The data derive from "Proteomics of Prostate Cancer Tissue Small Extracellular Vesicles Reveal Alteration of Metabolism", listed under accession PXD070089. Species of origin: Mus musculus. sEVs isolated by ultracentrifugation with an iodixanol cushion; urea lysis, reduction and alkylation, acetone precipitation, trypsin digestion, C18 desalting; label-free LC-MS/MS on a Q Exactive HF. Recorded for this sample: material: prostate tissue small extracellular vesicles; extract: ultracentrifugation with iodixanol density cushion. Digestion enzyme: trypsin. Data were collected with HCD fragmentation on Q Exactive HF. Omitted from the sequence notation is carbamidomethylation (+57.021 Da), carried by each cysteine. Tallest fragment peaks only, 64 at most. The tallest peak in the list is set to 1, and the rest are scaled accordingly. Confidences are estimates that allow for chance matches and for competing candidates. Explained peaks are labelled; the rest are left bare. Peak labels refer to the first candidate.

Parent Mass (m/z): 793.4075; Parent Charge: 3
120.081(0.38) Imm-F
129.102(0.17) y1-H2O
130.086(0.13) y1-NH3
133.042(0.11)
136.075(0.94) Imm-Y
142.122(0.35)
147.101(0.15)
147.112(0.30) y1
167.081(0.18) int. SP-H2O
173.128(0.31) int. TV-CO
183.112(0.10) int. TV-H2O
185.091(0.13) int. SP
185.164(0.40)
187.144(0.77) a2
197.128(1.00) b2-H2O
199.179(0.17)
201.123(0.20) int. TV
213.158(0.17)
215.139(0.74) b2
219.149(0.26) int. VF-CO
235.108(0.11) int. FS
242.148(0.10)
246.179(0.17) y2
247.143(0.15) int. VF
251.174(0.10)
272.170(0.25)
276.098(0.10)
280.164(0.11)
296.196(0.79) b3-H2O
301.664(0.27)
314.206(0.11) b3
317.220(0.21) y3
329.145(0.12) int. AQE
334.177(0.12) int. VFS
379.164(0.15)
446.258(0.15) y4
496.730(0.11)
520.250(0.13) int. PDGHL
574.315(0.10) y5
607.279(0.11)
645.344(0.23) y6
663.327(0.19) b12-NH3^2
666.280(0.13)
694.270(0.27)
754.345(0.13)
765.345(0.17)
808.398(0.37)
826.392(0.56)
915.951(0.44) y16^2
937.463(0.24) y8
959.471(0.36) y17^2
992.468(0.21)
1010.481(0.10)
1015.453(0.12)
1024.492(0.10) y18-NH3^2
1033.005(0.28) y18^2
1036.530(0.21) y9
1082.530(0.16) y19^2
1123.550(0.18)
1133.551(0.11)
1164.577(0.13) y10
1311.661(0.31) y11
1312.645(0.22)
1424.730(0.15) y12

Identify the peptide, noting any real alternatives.
ITVFSPDGHLFQVEYAQEAVK (0.99)

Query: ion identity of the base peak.
The signal at m/z 197.128 corresponds to b2-H2O, namely the first 2 residues (IT), charge 1+ after loss of water.